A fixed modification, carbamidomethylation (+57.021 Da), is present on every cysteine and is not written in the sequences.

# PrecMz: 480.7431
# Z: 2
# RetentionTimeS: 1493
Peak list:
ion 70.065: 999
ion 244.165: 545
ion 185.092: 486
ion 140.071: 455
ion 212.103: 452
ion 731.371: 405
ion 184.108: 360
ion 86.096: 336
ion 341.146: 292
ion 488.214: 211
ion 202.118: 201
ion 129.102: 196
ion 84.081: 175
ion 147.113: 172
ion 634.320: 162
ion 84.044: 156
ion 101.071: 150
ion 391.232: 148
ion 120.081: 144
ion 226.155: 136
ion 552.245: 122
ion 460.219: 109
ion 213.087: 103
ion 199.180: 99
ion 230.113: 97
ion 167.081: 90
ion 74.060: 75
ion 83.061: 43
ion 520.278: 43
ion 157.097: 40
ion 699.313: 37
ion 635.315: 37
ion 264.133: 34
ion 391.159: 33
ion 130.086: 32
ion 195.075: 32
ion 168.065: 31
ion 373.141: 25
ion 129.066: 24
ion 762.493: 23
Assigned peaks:
70.07	imm P
74.06	imm T
84.04	imm E-H2O
84.08	imm K-NH3
101.07	a1
120.08	imm F
129.10	y1-H2O
130.09	y1-NH3
147.11	y1
202.12	a2
212.10	b2-H2O
213.09	b2-NH3
226.16	y2-H2O
230.11	b2
244.17	y2
341.15	internal PNE
391.16	internal NEF
391.23	y3
488.21	internal PNEF
520.28	y4
552.25	b5-H2O
634.32	y5
699.31	b6-H2O
731.37	y6
Best candidate: QTPNEFPK
P(correct): 0.99
Not ruled out: -
Chemical formula: C43H65N11O14
Precursor mass error: +0.4 ppm
Backbone bonds with an ion: 6 of 7
Protein match: Protein-export membrane protein SecG (BIZ48_04865, A0A1Q9J9B1)
Taxon: Helicobacter pylori
Precursor neutral mass: 959.472 Da

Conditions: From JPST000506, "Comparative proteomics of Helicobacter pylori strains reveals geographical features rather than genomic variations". Bacterial cell lysates digested with trypsin, with phosphopeptide analysis; LC-MS/MS on Q Exactive and TripleTOF 5600 instruments. Sample details: organism: Helicobacter pylori. Enzymatic digestion was performed using trypsin.